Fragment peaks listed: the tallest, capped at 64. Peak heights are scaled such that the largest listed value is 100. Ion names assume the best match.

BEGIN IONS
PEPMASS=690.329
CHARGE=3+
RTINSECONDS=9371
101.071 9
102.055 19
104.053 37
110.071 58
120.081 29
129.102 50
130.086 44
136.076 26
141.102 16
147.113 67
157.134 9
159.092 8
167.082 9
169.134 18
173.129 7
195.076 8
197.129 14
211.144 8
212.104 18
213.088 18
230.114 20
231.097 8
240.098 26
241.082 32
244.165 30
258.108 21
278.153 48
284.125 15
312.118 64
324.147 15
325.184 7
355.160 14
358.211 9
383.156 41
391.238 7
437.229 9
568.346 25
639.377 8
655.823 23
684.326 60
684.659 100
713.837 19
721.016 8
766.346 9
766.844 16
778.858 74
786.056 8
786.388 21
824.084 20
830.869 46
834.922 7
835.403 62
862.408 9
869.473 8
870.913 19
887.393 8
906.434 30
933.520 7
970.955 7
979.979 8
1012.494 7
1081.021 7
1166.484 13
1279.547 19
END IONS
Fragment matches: a1 at 101.071; Imm-E at 102.055; Imm-M at 104.053; y1-18 at 129.102; y1-17 at 130.086; Imm-Y at 136.076; y1 at 147.113; a2 at 230.114; b2-18 at 240.098; b2-17 at 241.082; b2 at 258.108; y2 at 278.153; b3-17 at 312.118; b4-17 at 383.156; y3 at 391.238; y10^2 at 655.823; parent-18^3 at 684.326; parent-17^3 at 684.659; b13-18^2 at 766.346; b13-17^2 at 766.844; y12^2 at 778.858; b14-18^2 at 830.869; y13^2 at 835.403; y14-17^2 at 862.408; y14^2 at 870.913; y15^2 at 906.434; y16^2 at 970.955
Top hit: QEAAIMDYNRDIEEIMK [confident, 99%]
Monoisotopic mass: 2067.9605 Da
Share of listed intensity explained: 65%
Backbone bonds with an ion: 9 of 16
From protein: Laminin subunit gamma-1 (LAMC1, P11047)
Location: 1568-1584
Residues whose order the peaks leave open: M6-D7, Y8-E14

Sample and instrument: Organism of origin: Homo sapiens. Experimental condition: method: Q Exactive, LC-MS/MS. Digestion of the proteins employed trypsin. The spectra were recorded with HCD fragmentation.